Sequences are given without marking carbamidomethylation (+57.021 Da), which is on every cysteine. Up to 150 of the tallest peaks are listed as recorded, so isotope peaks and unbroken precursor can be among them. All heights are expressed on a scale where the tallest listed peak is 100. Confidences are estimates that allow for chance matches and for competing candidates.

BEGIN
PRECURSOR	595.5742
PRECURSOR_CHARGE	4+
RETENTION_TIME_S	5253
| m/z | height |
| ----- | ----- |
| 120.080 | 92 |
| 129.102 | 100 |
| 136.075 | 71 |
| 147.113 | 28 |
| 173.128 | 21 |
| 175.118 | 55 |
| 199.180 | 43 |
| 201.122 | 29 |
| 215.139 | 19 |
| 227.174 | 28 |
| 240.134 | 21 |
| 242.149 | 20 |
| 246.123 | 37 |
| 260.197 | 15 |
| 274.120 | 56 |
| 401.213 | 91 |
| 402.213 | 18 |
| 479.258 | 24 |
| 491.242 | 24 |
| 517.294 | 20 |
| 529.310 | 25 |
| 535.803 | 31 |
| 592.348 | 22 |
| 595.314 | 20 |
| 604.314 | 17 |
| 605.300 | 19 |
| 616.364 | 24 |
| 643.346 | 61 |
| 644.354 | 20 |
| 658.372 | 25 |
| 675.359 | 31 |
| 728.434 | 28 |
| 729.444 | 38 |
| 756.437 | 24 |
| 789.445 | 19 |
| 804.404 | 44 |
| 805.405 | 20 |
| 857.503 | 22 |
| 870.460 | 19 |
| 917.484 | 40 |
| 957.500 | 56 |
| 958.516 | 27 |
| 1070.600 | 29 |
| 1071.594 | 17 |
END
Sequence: EKDLHQGFQLLLSNLNKPER
Probability correct: 90%
Mass error: -1.2 ppm | Backbone bonds with an ion: 8 of 19 | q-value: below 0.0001 | Protein's organism: Rattus norvegicus | Precursor neutral mass: 2378.268 Da | Order not shown by the fragments: E1-L10, S13-N14, P18-E19
Fragment ions: imm(F) 120.080, y_3 401.213, y_5 643.346, y_8 957.500, y_1 175.118, internal LL-CO 199.180, b_16-NH3++ 917.484, y_9++ 535.803, y_9 1070.600, internal LS 201.122, internal LL 227.174, y_4 529.310, y_8++ 479.258, y_6 756.437, y_10++ 592.348, internal LS-CO 173.128, b_2-H2O 240.134, internal QL 242.149, y_5 iso1 644.354, b_5-H2O 605.300, y_15-NH3++ 870.460, y_3 iso1 402.213

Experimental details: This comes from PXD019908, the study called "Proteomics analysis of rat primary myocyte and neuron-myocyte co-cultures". The sample was prepared from Rattus norvegicus. Proteins were proteolysed with trypsin. These spectra were measured on Q Exactive.